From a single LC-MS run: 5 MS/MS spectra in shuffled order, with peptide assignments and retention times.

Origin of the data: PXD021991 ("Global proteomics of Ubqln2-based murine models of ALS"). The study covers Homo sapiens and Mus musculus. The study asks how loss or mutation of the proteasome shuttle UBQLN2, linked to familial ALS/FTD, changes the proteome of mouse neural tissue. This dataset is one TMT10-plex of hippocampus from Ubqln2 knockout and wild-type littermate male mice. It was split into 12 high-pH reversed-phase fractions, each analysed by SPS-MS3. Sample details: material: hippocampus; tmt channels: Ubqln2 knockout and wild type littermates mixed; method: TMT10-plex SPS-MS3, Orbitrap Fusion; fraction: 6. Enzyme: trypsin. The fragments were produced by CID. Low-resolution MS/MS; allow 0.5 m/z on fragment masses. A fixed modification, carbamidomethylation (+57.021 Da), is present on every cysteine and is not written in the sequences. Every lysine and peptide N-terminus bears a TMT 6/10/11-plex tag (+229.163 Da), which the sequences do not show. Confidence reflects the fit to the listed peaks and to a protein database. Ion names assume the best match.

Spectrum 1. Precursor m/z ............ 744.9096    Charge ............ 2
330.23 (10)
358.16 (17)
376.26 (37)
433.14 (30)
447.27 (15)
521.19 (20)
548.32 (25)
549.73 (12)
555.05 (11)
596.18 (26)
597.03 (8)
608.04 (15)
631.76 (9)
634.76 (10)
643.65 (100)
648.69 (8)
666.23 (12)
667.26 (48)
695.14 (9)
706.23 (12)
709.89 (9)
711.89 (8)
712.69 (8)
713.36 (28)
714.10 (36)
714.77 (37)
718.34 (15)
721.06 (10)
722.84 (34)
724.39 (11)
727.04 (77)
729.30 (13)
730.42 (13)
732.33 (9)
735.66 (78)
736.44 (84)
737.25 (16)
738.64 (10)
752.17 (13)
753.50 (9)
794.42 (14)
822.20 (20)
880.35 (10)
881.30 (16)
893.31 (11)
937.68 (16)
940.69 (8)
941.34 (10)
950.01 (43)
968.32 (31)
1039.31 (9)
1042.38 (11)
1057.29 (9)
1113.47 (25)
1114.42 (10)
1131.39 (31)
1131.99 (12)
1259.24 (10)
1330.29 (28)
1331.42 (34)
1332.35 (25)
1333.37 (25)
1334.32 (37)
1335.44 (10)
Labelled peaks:
ion	m/z
y1 +K	376.26
y2 +A	447.27
y3 +T	548.32
y6 +EGF	881.30
y7 +S	968.32
y8 +Y	1131.39
b1 +Q	358.16
b2 +Y	521.19
b5 +SEG	794.42
b6 +F	941.34
b7 +T	1042.38
b8 +A	1113.47
a1	330.23
parent-18^2	735.66
b8+i	1114.42
Matches:
1. QYSEGFTAK, probability 99%
Eluted at 60.6 min

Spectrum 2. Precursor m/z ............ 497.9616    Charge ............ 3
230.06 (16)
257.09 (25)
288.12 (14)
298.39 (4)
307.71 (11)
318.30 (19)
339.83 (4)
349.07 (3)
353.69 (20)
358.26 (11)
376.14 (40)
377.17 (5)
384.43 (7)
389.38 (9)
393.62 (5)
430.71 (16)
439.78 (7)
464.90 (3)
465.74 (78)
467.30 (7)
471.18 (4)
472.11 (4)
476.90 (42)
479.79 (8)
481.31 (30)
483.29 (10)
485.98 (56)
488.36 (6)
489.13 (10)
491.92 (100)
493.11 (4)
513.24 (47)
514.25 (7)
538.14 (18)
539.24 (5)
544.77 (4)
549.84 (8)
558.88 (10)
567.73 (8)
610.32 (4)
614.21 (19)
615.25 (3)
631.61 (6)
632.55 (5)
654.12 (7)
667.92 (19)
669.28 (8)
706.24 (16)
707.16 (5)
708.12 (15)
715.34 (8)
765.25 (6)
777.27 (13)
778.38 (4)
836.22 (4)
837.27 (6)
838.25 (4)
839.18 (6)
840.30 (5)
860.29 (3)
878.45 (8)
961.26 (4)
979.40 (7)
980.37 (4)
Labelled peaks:
ion	m/z
y1 +K	376.14
y2 +H	513.24
y3 +T	614.21
y3^2	307.71
y4 +T	715.34
y4^2	358.26
y5^2 +A	393.62
b4	538.14
b5^2 +P	318.30
b6 +A	706.24
b6^2	353.69
b7 +A	777.27
b8 +T	878.45
b8^2	439.78
b9 +T	979.40
b10^2 +H	558.88
b8-18	860.29
b8-18^2	430.71
b10-18^2	549.84
b7^2 or y10^3	389.38
b9-18^2 or b3	481.31
parent-18^3	491.92
y1+i	377.17
y2+i	514.25
b4+i	539.24
y3+i	615.25
b6+i	707.16
b7+i	778.38
b9+i	980.37
Matches:
1. PGPGPAATTHK, probability 99%
Eluted at 25.8 min

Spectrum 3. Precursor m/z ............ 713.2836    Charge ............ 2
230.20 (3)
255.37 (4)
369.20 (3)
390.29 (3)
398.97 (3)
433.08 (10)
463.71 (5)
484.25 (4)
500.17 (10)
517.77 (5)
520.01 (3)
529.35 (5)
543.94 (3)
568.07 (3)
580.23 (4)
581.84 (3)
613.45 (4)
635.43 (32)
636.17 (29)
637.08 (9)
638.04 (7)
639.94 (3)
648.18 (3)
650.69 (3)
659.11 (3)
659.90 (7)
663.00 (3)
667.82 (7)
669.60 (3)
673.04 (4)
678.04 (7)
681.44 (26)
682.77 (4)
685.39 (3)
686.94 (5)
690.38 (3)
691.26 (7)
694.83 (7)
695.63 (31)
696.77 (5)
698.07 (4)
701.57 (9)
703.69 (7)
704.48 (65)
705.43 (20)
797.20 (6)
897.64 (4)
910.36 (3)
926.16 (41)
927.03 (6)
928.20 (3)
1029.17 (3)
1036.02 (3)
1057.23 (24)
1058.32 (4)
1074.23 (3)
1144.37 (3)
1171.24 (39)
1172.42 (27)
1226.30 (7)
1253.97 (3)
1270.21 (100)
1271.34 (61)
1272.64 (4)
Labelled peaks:
ion	m/z
y4	500.17
b3 +CSC	637.08
b4 +C	797.20
b5 +E	926.16
b6 +M	1057.23
b7 +N	1171.24
b8 +V	1270.21
parent-18^2	704.48
b5+i	927.03
b6+i	1058.32
b7+i	1172.42
b8+i	1271.34
Matches:
1. CSCCEMNVH, probability 99%
Eluted at 18.5 min

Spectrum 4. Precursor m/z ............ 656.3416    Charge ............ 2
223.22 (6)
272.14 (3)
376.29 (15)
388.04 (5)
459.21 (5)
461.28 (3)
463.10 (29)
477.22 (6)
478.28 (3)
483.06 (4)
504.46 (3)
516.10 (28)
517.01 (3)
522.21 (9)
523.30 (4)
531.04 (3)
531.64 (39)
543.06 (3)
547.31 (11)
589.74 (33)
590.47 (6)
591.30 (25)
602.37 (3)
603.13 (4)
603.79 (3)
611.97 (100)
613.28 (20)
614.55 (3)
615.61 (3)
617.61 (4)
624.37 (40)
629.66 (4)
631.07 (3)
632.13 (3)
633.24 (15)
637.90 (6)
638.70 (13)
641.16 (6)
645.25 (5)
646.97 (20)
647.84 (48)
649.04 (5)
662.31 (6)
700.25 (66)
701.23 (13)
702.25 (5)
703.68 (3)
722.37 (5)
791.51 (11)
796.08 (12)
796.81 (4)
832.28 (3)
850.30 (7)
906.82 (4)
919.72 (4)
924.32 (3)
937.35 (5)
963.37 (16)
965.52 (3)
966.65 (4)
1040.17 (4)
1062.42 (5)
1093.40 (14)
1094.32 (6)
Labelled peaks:
ion	m/z
y6	611.97
y8 +PS	796.08
y9 +Q	924.32
b2 +AS	388.04
b3 +Q	516.10
b4 +P	613.28
b5 +S	700.25
b8 +PPA	965.52
b9 +Q	1093.40
a8	937.35
parent-18^2	646.97
b3+i	517.01
b5+i	701.23
b9+i	1094.32
Matches:
1. ASQPSPPAQEA, probability 95%
Eluted at 24.9 min

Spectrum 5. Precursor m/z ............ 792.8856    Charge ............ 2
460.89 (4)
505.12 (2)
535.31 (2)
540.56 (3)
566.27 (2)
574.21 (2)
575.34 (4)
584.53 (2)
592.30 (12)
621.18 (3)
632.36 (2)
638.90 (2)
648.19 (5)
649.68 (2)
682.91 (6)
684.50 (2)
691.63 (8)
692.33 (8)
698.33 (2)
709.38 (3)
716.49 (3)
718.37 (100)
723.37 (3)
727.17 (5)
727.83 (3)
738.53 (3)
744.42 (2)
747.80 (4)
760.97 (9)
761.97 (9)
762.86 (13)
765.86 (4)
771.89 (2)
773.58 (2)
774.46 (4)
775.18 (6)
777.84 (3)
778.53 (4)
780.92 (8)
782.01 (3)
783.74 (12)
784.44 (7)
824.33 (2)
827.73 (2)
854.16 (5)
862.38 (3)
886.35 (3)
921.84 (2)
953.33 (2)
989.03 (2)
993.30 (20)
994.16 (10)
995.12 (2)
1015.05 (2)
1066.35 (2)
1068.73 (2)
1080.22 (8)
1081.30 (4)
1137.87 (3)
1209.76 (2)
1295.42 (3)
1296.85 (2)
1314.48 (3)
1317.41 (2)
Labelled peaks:
ion	m/z
y6	592.30
y8 +TM	824.33
y9 +E	953.33
b5	760.97
b6 +T	862.38
b7 +M	993.30
b8 +S	1080.22
b10 +SQ	1295.42
y6-18	574.21
parent-18^2	783.74
b7+i	994.16
b8+i	1081.30
Matches:
1. TSDVETMSSQSAL, probability 99%
Eluted at 76.8 min